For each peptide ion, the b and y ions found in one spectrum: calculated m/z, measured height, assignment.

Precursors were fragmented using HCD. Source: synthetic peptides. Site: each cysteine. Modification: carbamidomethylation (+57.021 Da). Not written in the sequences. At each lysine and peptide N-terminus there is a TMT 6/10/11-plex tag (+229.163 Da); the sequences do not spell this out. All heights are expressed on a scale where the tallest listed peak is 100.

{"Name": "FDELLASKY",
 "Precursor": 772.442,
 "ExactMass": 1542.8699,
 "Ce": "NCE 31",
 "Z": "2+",
 "mzs": [182.08,377.24,492.27,539.34,621.31,626.37,681.91,697.41,734.39,810.49,847.48,918.51,923.58,1005.55,1052.62,1167.65],
 "intensities": [8.0,33.0,100.0,31.0,75.0,60.0,92.0,85.0,85.0,74.0,82.0,61.0,47.0,20.0,77.0,47.0],
 "label": ["y1","b1","b2","y2","b3","y3","b8²⁺","y4","b4","y5","b5","b6","y6","b7","y7","y8"]}

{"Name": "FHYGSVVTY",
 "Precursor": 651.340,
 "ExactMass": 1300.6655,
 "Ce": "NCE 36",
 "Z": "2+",
 "mzs": [182.08,283.13,367.69,377.24,411.21,460.75,514.30,677.36,734.38,821.41,920.48,1019.55],
 "intensities": [28.1,26.3,68.4,19.3,98.2,14.0,100.0,22.8,26.3,70.2,29.8,10.5],
 "label": ["y1","y2","b4²⁺","b1","b5²⁺","b6²⁺","b2","b3","b4","b5","b6","b7"]}

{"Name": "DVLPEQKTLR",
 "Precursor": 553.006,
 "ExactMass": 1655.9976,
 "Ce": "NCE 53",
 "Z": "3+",
 "mzs": [175.12,288.20,345.20,389.25,444.27,550.83,557.35,783.45,1100.66],
 "intensities": [44.0,6.0,100.0,3.0,44.0,2.0,24.0,3.0,2.0],
 "label": ["y1","y2","b1","y3","b2","y7²⁺","b3","b5","y7"]}

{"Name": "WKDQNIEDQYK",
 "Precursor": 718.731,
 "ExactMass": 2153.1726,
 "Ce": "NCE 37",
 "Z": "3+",
 "mzs": [376.28,387.26,416.25,444.77,508.80,539.34,565.82,622.36,667.40,686.88,744.40,773.51,782.42,808.43,869.97,888.53,889.96,911.47,1016.59,1024.55,1130.64,1138.59,1243.72,1266.65,1372.76,1381.68,1487.79,1615.85],
 "intensities": [34.0,6.0,8.0,100.0,18.0,26.0,64.0,22.0,42.0,24.0,54.0,3.0,28.0,14.0,10.0,11.0,6.0,32.0,3.0,10.0,8.0,7.0,3.0,14.0,3.0,5.0,7.0,1.0],
 "label": ["y1","b2²⁺","b1","b3²⁺","b4²⁺","y2","b5²⁺","b6²⁺","y3","b7²⁺","b8²⁺","b2","y4","b9²⁺","y10²⁺","b3","b10²⁺","y5","b4","y6","b5","y7","b6","y8","b7","y9","b8","b9"]}

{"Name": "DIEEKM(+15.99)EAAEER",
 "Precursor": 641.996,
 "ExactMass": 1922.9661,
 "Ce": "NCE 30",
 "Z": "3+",
 "mzs": [175.12,304.16,345.20,537.32,575.28,587.32,604.81,610.83,669.33,675.35,704.32,710.87,716.37,733.85,746.39,790.40,810.91,875.43],
 "intensities": [44.0,100.0,16.0,8.0,16.0,12.0,8.0,8.0,12.0,16.0,4.0,12.0,12.0,4.0,16.0,12.0,92.0,32.0],
 "label": ["y1","y2","b1","b5²⁺","y5","b3","y8²⁺","b6²⁺","y9²⁺","b7²⁺","y6","b8²⁺","b4","y10²⁺","b9²⁺","y11²⁺","b10²⁺","b11²⁺"]}

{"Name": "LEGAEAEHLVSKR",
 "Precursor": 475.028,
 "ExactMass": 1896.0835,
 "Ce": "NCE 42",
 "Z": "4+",
 "mzs": [175.12,266.69,310.21,323.54,343.25,359.74,390.24,416.28,472.30,484.81,529.32,532.38,533.77,549.34,584.85,600.36,619.41,649.37,684.89,713.40,718.48,729.40,777.93,800.44,831.56,929.48,968.62],
 "intensities": [26.0,2.0,9.0,16.0,40.0,32.0,1.0,61.0,50.0,52.0,100.0,1.0,3.0,20.0,24.0,66.0,6.0,8.0,1.0,4.0,10.0,49.0,2.0,15.0,9.0,10.0,1.0],
 "label": ["y1","y2²⁺","y3²⁺","y6³⁺","b1","y4²⁺","y8³⁺","y5²⁺","b2","y6²⁺","b3","y2","b8²⁺","y7²⁺","y8²⁺","b4","y3","y9²⁺","y10²⁺","y11²⁺","y4","b5","y12²⁺","b6","y5","b7","y6"]}

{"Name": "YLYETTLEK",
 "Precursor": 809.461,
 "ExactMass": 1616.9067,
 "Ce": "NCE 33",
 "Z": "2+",
 "mzs": [376.28,393.23,505.32,506.32,618.40,669.38,719.45,798.42,820.50,899.47,949.54,1000.52,1112.60,1113.60,1225.69,1242.65],
 "intensities": [65.0,100.0,31.0,64.0,16.0,20.0,15.0,23.0,23.0,9.0,13.0,7.0,15.0,14.0,9.0,6.0],
 "label": ["y1","b1","y2","b2","y3","b3","y4","b4","y5","b5","y6","b6","y7","b7","y8","b8"]}

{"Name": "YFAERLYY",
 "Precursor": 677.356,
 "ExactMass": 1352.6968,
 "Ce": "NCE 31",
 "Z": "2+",
 "mzs": [182.08,345.14,393.23,448.75,505.29,540.30,586.82,611.34,614.33,740.38,743.37,814.41,961.48],
 "intensities": [32.2,37.5,66.1,100.0,23.2,41.1,53.6,60.7,48.2,80.4,10.7,25.0,98.2],
 "label": ["y1","y2","b1","b5²⁺","b6²⁺","b2","b7²⁺","b3","y4","b4","y5","y6","y7"]}

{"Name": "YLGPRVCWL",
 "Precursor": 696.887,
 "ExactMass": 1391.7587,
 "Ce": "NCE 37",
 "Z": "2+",
 "mzs": [132.10,318.18,393.23,408.75,458.28,478.21,506.32,538.30,563.34,631.34,660.39,816.49,830.43,887.46,915.56,1000.54,1075.59],
 "intensities": [4.0,26.0,100.0,54.0,9.0,11.0,63.0,29.0,53.0,14.0,3.0,4.0,13.0,48.0,2.0,48.0,5.0],
 "label": ["y1","y2","b1","b5²⁺","b6²⁺","y3","b2","b7²⁺","b3","b8²⁺","b4","b5","y6","y7","b6","y8","b7"]}

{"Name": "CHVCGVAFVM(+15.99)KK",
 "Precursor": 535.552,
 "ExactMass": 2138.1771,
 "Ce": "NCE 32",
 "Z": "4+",
 "mzs": [264.13,313.67,367.27,376.28,390.20,393.68,422.19,440.79,471.73,490.32,507.25,527.26,563.86,599.38,626.33,648.91,677.42,757.44],
 "intensities": [39.0,20.0,9.0,21.0,7.0,35.0,60.0,17.0,32.0,27.0,40.0,100.0,42.0,85.0,23.0,10.0,47.0,46.0],
 "label": ["b2²⁺","b3²⁺","y2²⁺","y1","b1","b4²⁺","b5²⁺","y3²⁺","b6²⁺","y4²⁺","b7²⁺","b2","y5²⁺","y6²⁺","b3","y7²⁺","y8²⁺","y9²⁺"]}